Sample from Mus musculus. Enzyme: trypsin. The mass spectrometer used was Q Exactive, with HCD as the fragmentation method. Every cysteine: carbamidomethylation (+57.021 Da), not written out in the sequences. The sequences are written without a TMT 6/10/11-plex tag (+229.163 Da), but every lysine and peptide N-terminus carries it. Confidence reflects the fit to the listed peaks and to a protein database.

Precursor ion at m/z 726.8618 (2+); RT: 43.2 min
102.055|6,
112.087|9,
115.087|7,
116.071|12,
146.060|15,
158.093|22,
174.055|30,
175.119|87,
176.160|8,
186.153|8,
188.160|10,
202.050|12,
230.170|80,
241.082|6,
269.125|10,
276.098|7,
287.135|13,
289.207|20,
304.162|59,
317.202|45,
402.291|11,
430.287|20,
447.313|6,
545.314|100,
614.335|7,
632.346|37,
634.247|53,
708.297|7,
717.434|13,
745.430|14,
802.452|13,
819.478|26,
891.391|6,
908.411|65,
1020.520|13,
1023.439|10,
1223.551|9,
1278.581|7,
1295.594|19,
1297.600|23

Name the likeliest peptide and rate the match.
#1 SLDSLGW[Dioxidation]EER (90%)

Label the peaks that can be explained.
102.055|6 immonium E,
112.087|9 immonium R-NH3,
115.087|7 unassigned,
116.071|12 unassigned,
146.060|15 unassigned,
158.093|22 y1-NH3,
174.055|30 unassigned,
175.119|87 y1,
176.160|8 unassigned,
186.153|8 unassigned,
188.160|10 unassigned,
202.050|12 unassigned,
230.170|80 intact tag,
241.082|6 unassigned,
269.125|10 unassigned,
276.098|7 int. GW[Dioxidation],
287.135|13 y2-NH3,
289.207|20 a1,
304.162|59 y2,
317.202|45 b1,
402.291|11 a2,
430.287|20 b2,
447.313|6 unassigned,
545.314|100 b3,
614.335|7 b4-H2O,
632.346|37 b4,
634.247|53 y4-NH3,
708.297|7 y5,
717.434|13 a5,
745.430|14 b5,
802.452|13 b6,
819.478|26 unassigned,
891.391|6 y7-NH3,
908.411|65 y7,
1020.520|13 b7,
1023.439|10 y8,
1223.551|9 unassigned,
1278.581|7 unassigned,
1295.594|19 unassigned,
1297.600|23 unassigned

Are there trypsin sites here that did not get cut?
Count: 0.

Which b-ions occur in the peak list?
b1, b2, b3, b4, b5, b6 and b7.